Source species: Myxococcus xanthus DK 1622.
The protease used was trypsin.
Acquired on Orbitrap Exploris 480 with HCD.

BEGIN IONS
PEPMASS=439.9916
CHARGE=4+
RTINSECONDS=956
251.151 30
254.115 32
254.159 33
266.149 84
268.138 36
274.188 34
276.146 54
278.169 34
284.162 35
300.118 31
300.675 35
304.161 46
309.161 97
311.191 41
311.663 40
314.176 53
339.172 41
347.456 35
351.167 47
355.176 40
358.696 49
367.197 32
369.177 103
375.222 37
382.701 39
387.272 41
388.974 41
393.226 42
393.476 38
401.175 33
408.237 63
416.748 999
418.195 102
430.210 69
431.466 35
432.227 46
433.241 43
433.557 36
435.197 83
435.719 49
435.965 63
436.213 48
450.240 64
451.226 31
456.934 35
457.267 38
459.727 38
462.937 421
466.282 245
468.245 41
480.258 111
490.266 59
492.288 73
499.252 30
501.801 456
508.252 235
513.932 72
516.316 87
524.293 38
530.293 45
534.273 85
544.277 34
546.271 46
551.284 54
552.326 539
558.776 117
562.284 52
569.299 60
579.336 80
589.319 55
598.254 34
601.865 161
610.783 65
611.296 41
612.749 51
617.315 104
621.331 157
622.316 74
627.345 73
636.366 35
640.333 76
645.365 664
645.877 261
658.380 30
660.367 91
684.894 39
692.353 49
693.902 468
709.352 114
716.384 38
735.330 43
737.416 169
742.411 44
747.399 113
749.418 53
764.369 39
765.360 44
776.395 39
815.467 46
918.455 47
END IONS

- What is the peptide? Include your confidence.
  DAPSPSVTAVPRPHAVR
Confidence in the match: 99%

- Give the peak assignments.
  {"int. PR": 254.16, "int. PSV-H2O": 266.15, "y2": 274.19, "y7 3+": 278.17, "int. PSV": 284.16, "y8 3+": 311.19, "int. PSPS": 369.18, "y15 4+": 393.48, "y7-NH3 2+": 408.24, "y7 2+": 416.75, "y13 3+": 462.94, "y8 2+": 466.28, "int. PSPSV": 468.25, "y9 2+": 501.80, "y15 3+": 524.29, "y10 2+": 552.33, "y5": 579.34, "y11 2+": 601.87, "y12-H2O 2+": 636.37, "int. PRPHAV": 658.38, "y13-H2O 2+": 684.89, "y13 2+": 693.90, "y14 2+": 737.42, "y7-NH3": 815.47}